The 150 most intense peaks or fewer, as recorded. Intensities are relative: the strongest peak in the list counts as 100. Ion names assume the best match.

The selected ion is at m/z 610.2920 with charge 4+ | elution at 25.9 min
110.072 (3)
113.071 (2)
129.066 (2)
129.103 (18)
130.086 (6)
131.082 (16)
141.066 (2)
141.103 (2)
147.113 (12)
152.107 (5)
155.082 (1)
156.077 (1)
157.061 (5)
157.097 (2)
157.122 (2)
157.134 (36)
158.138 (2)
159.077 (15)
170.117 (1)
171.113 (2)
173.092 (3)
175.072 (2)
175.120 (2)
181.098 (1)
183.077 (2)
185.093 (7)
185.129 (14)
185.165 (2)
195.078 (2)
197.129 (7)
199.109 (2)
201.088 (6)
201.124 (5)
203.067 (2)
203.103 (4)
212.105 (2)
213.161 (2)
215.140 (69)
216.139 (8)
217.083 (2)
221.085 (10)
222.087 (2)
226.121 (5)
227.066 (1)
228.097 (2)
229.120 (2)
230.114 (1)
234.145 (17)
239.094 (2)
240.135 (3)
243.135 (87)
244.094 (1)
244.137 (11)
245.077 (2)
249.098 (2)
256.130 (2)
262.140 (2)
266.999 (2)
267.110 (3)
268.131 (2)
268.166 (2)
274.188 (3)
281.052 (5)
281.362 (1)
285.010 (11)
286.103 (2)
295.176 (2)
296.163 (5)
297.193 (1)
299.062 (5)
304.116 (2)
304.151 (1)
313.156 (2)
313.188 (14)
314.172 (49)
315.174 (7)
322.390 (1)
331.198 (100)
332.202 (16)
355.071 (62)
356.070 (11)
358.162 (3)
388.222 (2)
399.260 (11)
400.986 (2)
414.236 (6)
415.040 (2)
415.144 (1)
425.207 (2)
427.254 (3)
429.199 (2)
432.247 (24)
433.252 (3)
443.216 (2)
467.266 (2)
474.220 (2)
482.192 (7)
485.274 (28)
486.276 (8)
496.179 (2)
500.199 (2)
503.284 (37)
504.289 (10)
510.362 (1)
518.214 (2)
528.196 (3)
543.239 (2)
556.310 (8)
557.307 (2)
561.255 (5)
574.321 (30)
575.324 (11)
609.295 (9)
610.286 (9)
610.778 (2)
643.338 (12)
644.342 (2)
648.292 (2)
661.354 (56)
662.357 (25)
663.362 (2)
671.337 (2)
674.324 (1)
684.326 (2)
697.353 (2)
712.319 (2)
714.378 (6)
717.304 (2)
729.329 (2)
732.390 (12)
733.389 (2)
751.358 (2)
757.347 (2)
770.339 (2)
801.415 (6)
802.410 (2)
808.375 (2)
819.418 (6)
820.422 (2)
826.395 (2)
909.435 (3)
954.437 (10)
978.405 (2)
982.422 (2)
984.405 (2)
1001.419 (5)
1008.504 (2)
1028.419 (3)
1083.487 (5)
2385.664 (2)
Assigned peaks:
- y_3, 331.198
- b_2, 243.135
- a_2, 215.140
- y_7, 661.354
- b_3, 314.172
- y_5, 503.284
- internal AI-28, 157.134
- y_6, 574.321
- y_5-18, 485.274
- y_7 iso1, 662.357
- y_4, 432.247
- y_1-18, 129.103
- y_2, 234.145
- internal SA-28, 131.082
- y_3 iso1, 332.202
- internal SA, 159.077
- internal AI, 185.129
- y_3-18, 313.188
- y_8, 732.390
- y_1, 147.113
- y_7-18, 643.338
- a_4, 399.260
- b_2 iso1, 244.137
- y_6 iso1, 575.324
- b_9-18, 954.437
- y_5 iso1, 504.289
- y_5-18 iso1, 486.276
- y_6-18, 556.310
- internal PS, 185.093
- b_3 iso1, 315.174
- y_9, 819.418
- y_8-18, 714.378
- y_4-18, 414.236
- y_9-18, 801.415
- y_1-17, 130.086
- internal EA, 201.088
- b_3-18, 296.163
- internal SS-18, 157.061
- b_4, 427.254
- y_4 iso1, 433.252
- internal IED, 358.162
- internal AT, 173.092
- internal EA-18, 183.077
- y_9 iso1, 820.422
- internal KETD, 474.220
- internal AI-28 iso1, 158.138
- y_3-18(2+), 157.097
- internal TD, 217.083
- y_8 iso1, 733.389
- y_7 iso2, 663.362
- internal TP-28, 171.113
- internal SS, 175.072
- internal TP, 199.109
- internal ASA-18, 212.105
- internal DS, 203.067
- internal EAIE, 443.216
- internal ED, 245.077
- internal TDS-18, 286.103
- internal AIED, 429.199
- y_7-18 iso1, 644.342
- internal SA-18, 141.066
- internal TDS, 304.116
- internal ASA, 230.114
- internal TP-18, 181.098
- internal AT-18, 155.082
- internal ED-18, 227.066
ID: LEAIEDDSVKETDSSSASAATPSK
Assignment confidence: 99%
Modified residues: none
Calculated monoisotopic mass: 2437.1344 Da
Matched intensity: 74%
Cleavages seen: 12 of 23
From protein: Ubiquitin carboxyl-terminal hydrolase 14 (USP14, P54578)
Measured neutral mass: 2437.139 Da

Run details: Source organism: Homo sapiens. The peptides result from digestion with trypsin. The spectra were recorded with HCD fragmentation.